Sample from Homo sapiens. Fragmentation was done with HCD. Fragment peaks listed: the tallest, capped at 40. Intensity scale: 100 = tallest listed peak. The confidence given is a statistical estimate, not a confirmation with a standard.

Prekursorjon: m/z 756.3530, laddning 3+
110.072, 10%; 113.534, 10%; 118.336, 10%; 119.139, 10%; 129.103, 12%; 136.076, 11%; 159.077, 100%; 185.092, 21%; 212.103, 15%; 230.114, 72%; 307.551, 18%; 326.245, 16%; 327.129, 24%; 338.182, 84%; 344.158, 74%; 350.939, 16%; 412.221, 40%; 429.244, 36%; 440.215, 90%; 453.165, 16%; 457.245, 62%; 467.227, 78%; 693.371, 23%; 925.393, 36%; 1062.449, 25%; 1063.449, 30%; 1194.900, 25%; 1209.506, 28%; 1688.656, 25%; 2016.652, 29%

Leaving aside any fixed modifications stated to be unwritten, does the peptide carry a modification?
No modifications to list.

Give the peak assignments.
H immonium 110.072; Y immonium 136.076; b(2) 159.077; b(3)-18 212.103; b(3) 230.114; b(4)-17 327.129; y(2) 338.182; b(4) 344.158; a(5) 429.244; b(5)-17 440.215; b(5) 457.245; y(3) 467.227; y(7) 925.393; y(8) 1062.449; y(8) 13C 1063.449; y(9) 1209.506

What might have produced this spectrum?
* TGANITVYHTFHDEVDEYR (99%)